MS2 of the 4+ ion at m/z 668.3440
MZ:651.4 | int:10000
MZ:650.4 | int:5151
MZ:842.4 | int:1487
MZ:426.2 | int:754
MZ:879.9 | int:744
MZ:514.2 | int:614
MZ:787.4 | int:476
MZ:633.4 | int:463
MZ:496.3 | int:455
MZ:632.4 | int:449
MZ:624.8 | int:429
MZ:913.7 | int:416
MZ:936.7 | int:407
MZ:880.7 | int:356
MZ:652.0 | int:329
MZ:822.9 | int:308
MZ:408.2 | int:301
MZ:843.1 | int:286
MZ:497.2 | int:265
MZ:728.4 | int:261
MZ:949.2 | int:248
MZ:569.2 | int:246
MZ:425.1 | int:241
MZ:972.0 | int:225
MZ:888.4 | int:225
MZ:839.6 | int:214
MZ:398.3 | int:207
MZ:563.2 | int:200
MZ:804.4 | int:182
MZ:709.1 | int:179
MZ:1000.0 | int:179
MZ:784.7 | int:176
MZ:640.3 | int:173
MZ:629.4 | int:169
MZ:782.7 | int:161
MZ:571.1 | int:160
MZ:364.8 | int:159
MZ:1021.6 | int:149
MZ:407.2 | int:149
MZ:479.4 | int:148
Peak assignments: 787.4 -> y13++, 879.9 -> y15++ +NA, 936.7 -> y16++ +I, 972.0 -> y17++ +A, 728.4 -> b7, 913.7 -> b17++, 949.2 -> b18++ +A
Assignment: FGVEPVVAINAFIHDTDAEVEYVK[Label:13C(6)15N(2)], probability 90%
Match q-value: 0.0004; Precursor neutral mass: 2669.347 Da; Residues the ladder does not order: F1-V7, N10-A11, F12-D17, E19-K24

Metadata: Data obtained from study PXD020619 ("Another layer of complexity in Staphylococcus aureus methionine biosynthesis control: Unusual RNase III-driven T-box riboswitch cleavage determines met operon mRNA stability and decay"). Source organism: Staphylococcus aureus subsp. aureus str. Newman. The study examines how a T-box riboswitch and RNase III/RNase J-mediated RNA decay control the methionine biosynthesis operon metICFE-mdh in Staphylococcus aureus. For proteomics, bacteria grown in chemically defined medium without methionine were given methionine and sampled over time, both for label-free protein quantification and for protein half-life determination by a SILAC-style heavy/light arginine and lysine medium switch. Sample details: strain: Newman; material: cells; medium: chemically defined medium without methionine; treatment: methionine addition after methionine deprivation; dose: 10 mM methionine. The digest was prepared with trypsin. Fragment masses are of low resolution, good to about 0.5 m/z.